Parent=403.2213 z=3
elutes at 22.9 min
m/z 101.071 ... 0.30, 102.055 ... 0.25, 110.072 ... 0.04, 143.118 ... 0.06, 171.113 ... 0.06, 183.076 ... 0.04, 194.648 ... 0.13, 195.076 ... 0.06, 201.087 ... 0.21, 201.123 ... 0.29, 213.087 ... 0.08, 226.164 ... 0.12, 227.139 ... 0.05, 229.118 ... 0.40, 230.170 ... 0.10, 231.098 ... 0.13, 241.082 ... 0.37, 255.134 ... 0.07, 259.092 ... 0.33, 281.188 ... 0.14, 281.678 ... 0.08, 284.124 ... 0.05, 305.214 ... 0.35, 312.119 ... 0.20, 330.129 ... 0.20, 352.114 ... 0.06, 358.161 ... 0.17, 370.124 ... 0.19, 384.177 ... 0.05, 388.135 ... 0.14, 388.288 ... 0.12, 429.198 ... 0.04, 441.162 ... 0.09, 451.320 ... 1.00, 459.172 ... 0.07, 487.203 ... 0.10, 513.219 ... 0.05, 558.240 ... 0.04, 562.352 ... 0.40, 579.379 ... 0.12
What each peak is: Q immonium 101.071; E immonium 102.055; int EA-H2O 183.076; int EA 201.087; a(2) 201.123; y(1) 2+ 226.164; b(2) 229.118; int EE-CO 231.098; int EE-H2O 241.082; int EE 259.092; y(2)-NH3 2+ 281.678; tag ion 305.214; int EEA-H2O 312.119; int EEA 330.129; b(3) 358.161; int EEE-H2O 370.124; int EEE 388.135; y(1) 451.320; int EEEA 459.172; b(4) 487.203; b(5) 558.240; y(2)-NH3 562.352; y(2) 579.379
Best hit: VEEEAAQK[TMTpro] 99%
Calculated monoisotopic mass: 1206.6417 Da
Mass error: +0.3 ppm
Matched intensity: 81%
Bond coverage: 6 of 7
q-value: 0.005
Organism: Homo sapiens
Measured neutral mass: 1206.642 Da

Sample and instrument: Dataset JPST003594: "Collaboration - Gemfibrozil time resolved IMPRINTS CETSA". The sample is from Homo sapiens. Conditions of this sample: strain: PC3; fraction: 12. The proteins were cleaved with trypsin. Instrument and fragmentation method: Q Exactive, HCD.